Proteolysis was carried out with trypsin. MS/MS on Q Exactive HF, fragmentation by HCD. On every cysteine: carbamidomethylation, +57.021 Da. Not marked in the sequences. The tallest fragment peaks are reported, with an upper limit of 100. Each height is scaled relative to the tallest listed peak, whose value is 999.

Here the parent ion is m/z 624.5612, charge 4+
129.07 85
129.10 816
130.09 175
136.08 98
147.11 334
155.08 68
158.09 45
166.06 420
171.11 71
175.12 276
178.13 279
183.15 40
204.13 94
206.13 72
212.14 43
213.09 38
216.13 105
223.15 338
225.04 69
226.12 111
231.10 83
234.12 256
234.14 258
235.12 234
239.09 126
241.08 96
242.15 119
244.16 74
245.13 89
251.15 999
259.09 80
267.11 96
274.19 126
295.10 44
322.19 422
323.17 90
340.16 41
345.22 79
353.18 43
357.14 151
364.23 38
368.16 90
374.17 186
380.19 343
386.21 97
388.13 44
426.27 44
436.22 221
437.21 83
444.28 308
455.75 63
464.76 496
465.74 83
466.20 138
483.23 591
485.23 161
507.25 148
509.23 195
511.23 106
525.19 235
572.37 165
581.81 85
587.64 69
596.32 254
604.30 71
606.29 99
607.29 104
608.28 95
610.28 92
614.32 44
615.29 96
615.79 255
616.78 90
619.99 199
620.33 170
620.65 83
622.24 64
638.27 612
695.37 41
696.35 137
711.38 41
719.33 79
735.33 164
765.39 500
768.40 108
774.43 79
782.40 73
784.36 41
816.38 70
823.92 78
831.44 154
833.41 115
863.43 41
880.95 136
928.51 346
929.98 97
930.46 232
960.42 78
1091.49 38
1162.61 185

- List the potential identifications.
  {"LHEEEPPQNMKPHPGSDKPLSK": "99%"}

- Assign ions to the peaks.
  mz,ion
129.10,y1-H2O
130.09,y1-NH3
147.11,y1
216.13,y2-H2O
223.15,a2
234.14,y2
251.15,b2
323.17,int. PPQ
340.16,int. PQN
357.14,int. PGSD
368.16,b6^2
380.19,b3
388.13,int. EEE
426.27,y4-H2O
437.21,int. PPQN
444.28,y4
455.75,y9-H2O^2
464.76,y9^2
485.23,int. PGSDK
509.23,b4
525.19,int. HEEE
572.37,y5
581.81,y11^2
587.64,y16^3
610.28,a5
619.99,y17^3
638.27,b5
711.38,y13^2
735.33,b6
768.40,y14^2
774.43,y7
784.36,b13^2
823.92,y15-NH3^2
831.44,y8
880.95,y16^2
928.51,y9
1162.61,y11

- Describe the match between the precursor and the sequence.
  Error -4.7 ppm vs. calculated m/z 624.5641.

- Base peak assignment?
  The identity of the m/z 251.15 peak is b2: the first 2 residues (LH), charge 1+.

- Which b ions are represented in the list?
  b2, b3, b4, b5, b6 and b13.